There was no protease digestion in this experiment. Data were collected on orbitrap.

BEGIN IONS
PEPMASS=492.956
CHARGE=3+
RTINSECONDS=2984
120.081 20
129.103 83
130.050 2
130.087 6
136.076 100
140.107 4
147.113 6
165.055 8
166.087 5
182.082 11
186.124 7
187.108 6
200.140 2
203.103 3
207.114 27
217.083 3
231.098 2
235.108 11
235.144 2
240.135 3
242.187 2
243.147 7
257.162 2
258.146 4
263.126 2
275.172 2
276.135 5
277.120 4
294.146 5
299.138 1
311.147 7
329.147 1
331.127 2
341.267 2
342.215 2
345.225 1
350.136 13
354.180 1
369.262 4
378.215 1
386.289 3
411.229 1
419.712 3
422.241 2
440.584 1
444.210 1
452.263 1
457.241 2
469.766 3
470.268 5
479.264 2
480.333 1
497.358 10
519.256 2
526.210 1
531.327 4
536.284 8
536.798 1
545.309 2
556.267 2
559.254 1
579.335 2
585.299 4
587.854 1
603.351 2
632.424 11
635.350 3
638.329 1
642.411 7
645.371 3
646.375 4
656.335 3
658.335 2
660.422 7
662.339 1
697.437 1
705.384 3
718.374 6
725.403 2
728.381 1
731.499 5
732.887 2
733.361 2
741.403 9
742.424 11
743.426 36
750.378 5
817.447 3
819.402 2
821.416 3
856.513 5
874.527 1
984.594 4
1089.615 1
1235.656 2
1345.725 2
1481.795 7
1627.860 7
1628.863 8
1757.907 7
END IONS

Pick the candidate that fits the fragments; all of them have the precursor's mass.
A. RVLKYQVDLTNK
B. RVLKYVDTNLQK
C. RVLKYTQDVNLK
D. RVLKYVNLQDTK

Pick B, RVLKYVDTNLQK. Matched fragment ions of the b and y series: 5 for A, 11 for B, 5 for C and 6 for D.

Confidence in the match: secure
Matched peaks: 147.11 -> y1 | 275.17 -> y2 | 603.35 -> y5 | 718.37 -> y6 | 817.45 -> y7 | 369.26 -> b3 | 497.36 -> b4 | 660.42 -> b5 | 874.53 -> b7 | 1089.62 -> b9 | 545.31 -> b9^2 | 129.10 -> y1-H2O | 130.09 -> y1-NH3 | 257.16 -> y2-H2O | 258.15 -> y2-NH3 | 480.33 -> b4-NH3 | 642.41 -> b5-H2O | 856.51 -> b7-H2O | 536.80 -> b9-NH3^2 | 341.27 -> a3 | 632.42 -> a5 | 331.13 -> internal DTN | 444.21 -> internal DTNL | 457.24 -> internal TNLQ | 136.08 -> Y immonium
Likely also present: YADVGGKQF/2 at m/z 492.74, with 166.09 -> y1 | 235.11 -> b2 | 294.15 -> y2 | 350.14 -> b3 | 422.24 -> y3 | 479.26 -> y4 | 536.28 -> y5 | 635.35 -> y6 | 750.38 -> y7 | 819.40 -> b8 | 821.42 -> y8